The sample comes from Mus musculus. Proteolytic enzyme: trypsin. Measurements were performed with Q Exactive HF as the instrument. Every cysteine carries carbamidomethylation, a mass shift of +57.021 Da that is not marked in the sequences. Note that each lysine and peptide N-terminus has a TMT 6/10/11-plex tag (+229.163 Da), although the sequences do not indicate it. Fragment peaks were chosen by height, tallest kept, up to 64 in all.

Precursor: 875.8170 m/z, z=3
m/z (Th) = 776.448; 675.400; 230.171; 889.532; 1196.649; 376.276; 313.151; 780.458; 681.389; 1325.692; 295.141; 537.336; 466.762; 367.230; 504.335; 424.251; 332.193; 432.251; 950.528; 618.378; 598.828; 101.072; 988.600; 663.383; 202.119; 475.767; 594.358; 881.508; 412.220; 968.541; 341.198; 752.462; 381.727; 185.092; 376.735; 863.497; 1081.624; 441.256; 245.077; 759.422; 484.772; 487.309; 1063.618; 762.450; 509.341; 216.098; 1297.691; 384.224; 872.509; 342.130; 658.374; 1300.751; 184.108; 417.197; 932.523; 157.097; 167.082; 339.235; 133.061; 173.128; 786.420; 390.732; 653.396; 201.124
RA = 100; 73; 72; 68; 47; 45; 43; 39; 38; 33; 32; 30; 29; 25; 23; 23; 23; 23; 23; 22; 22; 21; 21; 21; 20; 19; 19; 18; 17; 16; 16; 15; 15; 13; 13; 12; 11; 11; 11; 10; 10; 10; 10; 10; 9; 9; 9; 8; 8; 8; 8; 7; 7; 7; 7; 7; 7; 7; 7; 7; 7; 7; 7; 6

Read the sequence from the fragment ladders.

The uncharged mass of the precursor at m/z 875.8170 (3+) is 2624.429 Da.

y series, reading in from the C-terminus, initial value water plus a proton (19.018):
y1 376.276: +357.258 = K(+229.16)
y2 504.335: +128.059 = Q
y3 618.378: +114.043 = N
y4 675.400: +57.022 = G
y5 776.448: +101.048 = T
y6 889.532: +113.084 = L/I
y7 988.600: +99.068 = V
y? 1300.751: +312.151 = a stretch that the mass alone does not identify
From the last y ion to the whole peptide (MH+): 1324.69 = a stretch that the mass alone does not identify

Series: b; read from: N-terminus; start: a proton (1.007):
b1 367.230: +366.223 = H with the terminal +229.16
b2 424.251: +57.021 = G
b3 537.336: +113.085 = L/I
b4 594.358: +57.022 = G
b5 681.389: +87.031 = S
b6 780.458: +99.069 = V
b7 881.508: +101.050 = T
b8 968.541: +87.033 = S
b9 1081.624: +113.083 = L/I
b10 1196.649: +115.025 = D
b11 1325.692: +129.043 = E

Together the steps give HGLGSVTSLDE(312.151 Da)VLTGNQK, with each open stretch written as its mass. Any L could be I.

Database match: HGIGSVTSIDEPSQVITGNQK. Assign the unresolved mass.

Gap 312.151 -> PSQ (312.143)
Total: 2624.418 Da calculated, 2624.429 Da from the precursor.

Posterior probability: 99%
Assignments:
y5+: 776.45
y4+: 675.40
intact tag: 230.17
y6+: 889.53
b10+: 1196.65
y1+: 376.28
int PSQ: 313.15
b6+: 780.46
b5+: 681.39
b11+: 1325.69
int PSQ-H2O: 295.14
b3+: 537.34
b1+: 367.23
y2+: 504.34
b2+: 424.25
b5-H2O++: 332.19
b7-H2O++: 432.25
b8-H2O+: 950.53
y3+: 618.38
b10++: 598.83
immonium Q: 101.07
y7+: 988.60
b5-H2O+: 663.38
b8-H2O++: 475.77
b4+: 594.36
b7+: 881.51
int PSQV: 412.22
b8+: 968.54
b5++: 341.20
a6+: 752.46
b6-H2O++: 381.73
int PS: 185.09
b7-H2O+: 863.50
b9+: 1081.62
b7++: 441.26
int DE: 245.08
y5-NH3+: 759.42
b8++: 484.77
y2-NH3+: 487.31
b9-H2O+: 1063.62
b6-H2O+: 762.45
a3+: 509.34
int SQ: 216.10
a11+: 1297.69
y6-NH3+: 872.51
int DEP: 342.13
y4-NH3+: 658.37
y10+: 1300.75
int TSID: 417.20
int PS-CO: 157.10
int PS-H2O: 167.08
a1+: 339.24
int VT-CO: 173.13
b6++: 390.73
a5+: 653.40
int VT: 201.12